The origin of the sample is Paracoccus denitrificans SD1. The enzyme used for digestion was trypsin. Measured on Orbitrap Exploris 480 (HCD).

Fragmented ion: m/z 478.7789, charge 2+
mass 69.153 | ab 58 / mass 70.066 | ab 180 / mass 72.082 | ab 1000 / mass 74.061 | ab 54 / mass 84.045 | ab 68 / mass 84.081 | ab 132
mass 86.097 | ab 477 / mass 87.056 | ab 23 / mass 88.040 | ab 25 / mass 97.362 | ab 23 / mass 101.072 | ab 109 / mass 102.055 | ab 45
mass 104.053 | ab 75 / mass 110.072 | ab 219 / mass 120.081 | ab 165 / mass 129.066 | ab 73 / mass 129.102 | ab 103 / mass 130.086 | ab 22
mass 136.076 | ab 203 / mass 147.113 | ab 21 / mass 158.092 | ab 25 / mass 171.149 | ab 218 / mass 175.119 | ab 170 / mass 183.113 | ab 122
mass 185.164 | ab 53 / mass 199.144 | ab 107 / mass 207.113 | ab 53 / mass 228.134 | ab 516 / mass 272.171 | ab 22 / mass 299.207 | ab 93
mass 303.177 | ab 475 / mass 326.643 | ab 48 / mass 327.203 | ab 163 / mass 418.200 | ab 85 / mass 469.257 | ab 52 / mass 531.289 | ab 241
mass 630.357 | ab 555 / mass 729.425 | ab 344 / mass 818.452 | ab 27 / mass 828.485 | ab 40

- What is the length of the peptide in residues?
  Number of residues: 9.

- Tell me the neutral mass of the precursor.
  955.543 Da, which is the difference m/z − 1.00728 multiplied by 2.

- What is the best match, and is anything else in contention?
  GAVVVLDQR
Match confidence: 99%
Could also be: nothing close

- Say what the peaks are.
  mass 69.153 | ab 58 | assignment ? / mass 70.066 | ab 180 | assignment ? / mass 72.082 | ab 1000 | assignment immonium V / mass 74.061 | ab 54 | assignment ? / mass 84.045 | ab 68 | assignment immonium Q-NH3 / mass 84.081 | ab 132 | assignment ?
mass 86.097 | ab 477 | assignment immonium L/I / mass 87.056 | ab 23 | assignment ? / mass 88.040 | ab 25 | assignment immonium D / mass 97.362 | ab 23 | assignment ? / mass 101.072 | ab 109 | assignment a2 / mass 102.055 | ab 45 | assignment ?
mass 104.053 | ab 75 | assignment ? / mass 110.072 | ab 219 | assignment ? / mass 120.081 | ab 165 | assignment ? / mass 129.066 | ab 73 | assignment b2 / mass 129.102 | ab 103 | assignment ? / mass 130.086 | ab 22 | assignment ?
mass 136.076 | ab 203 | assignment ? / mass 147.113 | ab 21 | assignment ? / mass 158.092 | ab 25 | assignment y1-NH3 / mass 171.149 | ab 218 | assignment int VV-CO / mass 175.119 | ab 170 | assignment y1 / mass 183.113 | ab 122 | assignment ?
mass 185.164 | ab 53 | assignment ? / mass 199.144 | ab 107 | assignment int VV / mass 207.113 | ab 53 | assignment ? / mass 228.134 | ab 516 | assignment b3 / mass 272.171 | ab 22 | assignment ? / mass 299.207 | ab 93 | assignment a4
mass 303.177 | ab 475 | assignment y2 / mass 326.643 | ab 48 | assignment ? / mass 327.203 | ab 163 | assignment b4 / mass 418.200 | ab 85 | assignment y3 / mass 469.257 | ab 52 | assignment ? / mass 531.289 | ab 241 | assignment y4
mass 630.357 | ab 555 | assignment y5 / mass 729.425 | ab 344 | assignment y6 / mass 818.452 | ab 27 | assignment ? / mass 828.485 | ab 40 | assignment ?

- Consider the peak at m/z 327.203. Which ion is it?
  The annotation at m/z 327.203 is b4, which stands for the first 4 residues (GAVV), charge 1+.

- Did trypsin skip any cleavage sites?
  Missed sites: 0.

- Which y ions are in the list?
  y1, y2, y3, y4, y5 and y6.

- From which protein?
  Outer membrane chaperone Skp (OmpH) (Pden_4000, A1B972), residues 173 to 181.